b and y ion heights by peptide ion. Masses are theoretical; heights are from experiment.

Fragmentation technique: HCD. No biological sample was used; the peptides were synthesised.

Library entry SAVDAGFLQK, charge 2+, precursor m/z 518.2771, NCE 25
147.113 7 y1
159.076 44 b2
258.145 21 b3
275.171 6 y2
332.195 1 y6++
373.172 8 b4
388.255 5 y3
389.708 1 y7++
439.243 31 y8++
444.209 4 b5
474.761 2 y9++
501.230 1 b6
535.324 5 y4
592.345 28 y5
648.299 2 b7
663.382 36 y6
761.383 3 b8
778.409 100 y7
877.478 53 y8
889.441 1 b9
948.515 2 y9

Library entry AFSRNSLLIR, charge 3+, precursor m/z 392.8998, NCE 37
175.119 100 y1
201.147 1 y3++
219.113 7 b2
288.203 33 y2
401.287 67 y3
436.277 5 y7++
462.246 13 b4
479.793 79 y8++
514.371 15 y4
553.327 29 y9++
576.289 5 b5
601.403 15 y5
663.321 9 b6
715.446 34 y6
776.405 2 b7

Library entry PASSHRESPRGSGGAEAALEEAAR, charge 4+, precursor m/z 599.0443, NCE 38
169.097 15 b2
175.119 26 y1
246.156 6 y2
256.129 5 b3
317.193 24 y3
446.236 44 y4
455.220 4 b14+++
478.899 5 b15+++
521.913 13 b16+++
575.278 82 y5
682.327 10 b14++
688.362 38 y6
717.845 26 b15++
742.360 24 y22+++
759.400 26 y7
766.039 29 y23+++
782.367 100 b16++
817.885 39 b17++
830.437 11 y8
853.404 41 b18++

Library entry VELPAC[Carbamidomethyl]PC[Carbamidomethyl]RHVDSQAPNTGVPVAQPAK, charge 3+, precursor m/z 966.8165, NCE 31
147.113 11 y1
218.150 6 y2
229.118 90 b2
315.203 78 y3
342.202 15 b3
443.261 6 y4
514.298 15 y5
589.830 14 y12++
610.787 9 b10++
660.321 8 b11++
670.323 6 b6
710.420 100 y7
717.834 16 b12++
761.350 5 b13++
809.488 5 y8
825.380 32 b14++
860.898 43 b15++
866.509 17 y9
966.446 17 b17++
1045.481 12 b19++
1081.600 10 y11
1095.015 17 b20++
1115.063 19 y21++
1178.653 68 y12
1195.079 8 y22++
1220.566 6 b10
1249.690 15 y13
1279.124 35 y24++
1434.662 5 b12
1464.781 7 y15
1649.752 7 b14
1720.789 13 b15

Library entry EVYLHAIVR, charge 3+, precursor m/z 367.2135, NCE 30
175.119 17 y1
274.187 7 y2
298.187 100 y5++
354.729 25 y6++
387.271 16 y3
436.261 10 y7++
458.309 65 y4
485.795 1 y8++
595.367 34 y5
708.452 5 y6

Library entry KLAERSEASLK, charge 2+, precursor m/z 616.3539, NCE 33
147.113 100 y1
260.197 34 y2
313.223 9 b3
347.229 21 y3
418.266 20 y4
486.759 45 b9++
543.301 39 b10++
552.306 25 y10++
814.442 27 b7
885.479 20 b8
919.484 12 y8
972.511 54 b9
990.521 71 y9
1085.595 59 b10
1103.605 61 y10

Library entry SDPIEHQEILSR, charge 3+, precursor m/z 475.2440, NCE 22
203.066 13 b2
244.663 1 y4++
262.151 1 y2
300.119 1 b3
373.214 1 y6++
375.235 2 y3
413.203 1 b4
441.743 2 y7++
468.707 1 b8++
488.319 2 y4
506.265 5 y8++
525.249 1 b9++
562.807 5 y9++
611.333 100 y10++
617.362 1 y5
668.846 2 y11++
745.420 1 y6
882.479 1 y7
936.406 1 b8
1011.522 1 y8

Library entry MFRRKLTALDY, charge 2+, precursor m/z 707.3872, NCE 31
182.081 3 y1
297.108 3 y2
360.210 1 b5++
410.192 1 y3
416.752 1 b6++
435.217 1 b3
467.276 2 b7++
502.795 3 b8++
559.337 7 b9++
568.333 8 y9++
591.318 2 b4
616.850 100 b10++
641.867 1 y10++
719.413 1 b5
823.456 1 y7
979.557 1 y8

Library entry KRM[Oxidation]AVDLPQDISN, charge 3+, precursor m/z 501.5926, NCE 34
133.061 52 y1
220.093 19 y2
359.189 7 b6++
415.731 40 b7++
464.258 12 b8++
528.287 14 b9++
585.800 100 b10++
602.344 6 b5
642.342 7 b11++
685.858 2 b12++
717.371 21 b6
830.455 29 b7
1170.594 3 b10

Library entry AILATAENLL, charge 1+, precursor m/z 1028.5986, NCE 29
185.128 42 b2
245.186 10 y2
298.213 95 b3
359.229 9 y3
369.250 62 b4
470.297 52 b5
488.271 11 y4
541.334 46 b6
660.356 15 y6
670.377 58 b7
731.393 8 y7
784.420 65 b8
844.477 17 y8
897.504 100 b9

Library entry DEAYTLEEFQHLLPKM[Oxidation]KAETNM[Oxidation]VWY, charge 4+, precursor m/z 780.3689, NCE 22
182.081 74 y1
245.077 76 b2
316.114 56 b3
368.160 45 y2
479.177 15 b4
580.225 8 b5
766.375 12 y18+++
795.378 13 b13++
809.389 10 y19+++
847.083 12 y20+++
880.766 55 y21+++
917.772 100 b23+++
935.120 53 y22+++
958.800 74 y23+++
979.798 34 b24+++

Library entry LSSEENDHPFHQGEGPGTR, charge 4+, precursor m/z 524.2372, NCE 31
175.119 6 y1
201.123 23 b2
244.135 3 y5++
401.196 3 y8++
430.241 6 y4
469.726 11 y9++
487.262 15 y5
559.917 11 y15+++
591.786 36 y11++
602.931 8 y16+++
631.942 75 y17+++
660.316 17 y12++
660.953 100 y18+++
673.326 25 y7
717.829 6 y13++
774.851 18 y14++
801.385 11 y8
839.372 16 y15++
903.893 8 y16++
947.409 3 y17++

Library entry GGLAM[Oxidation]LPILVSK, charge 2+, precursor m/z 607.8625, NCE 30
115.050 3 b2
147.113 33 y1
228.134 60 b3
234.145 62 y2
299.171 24 b4
333.213 15 y3
446.207 11 b5
446.297 13 y4
494.299 16 y9++
559.291 15 b6
656.434 100 y6
769.518 46 y7
916.554 48 y8
987.591 32 y9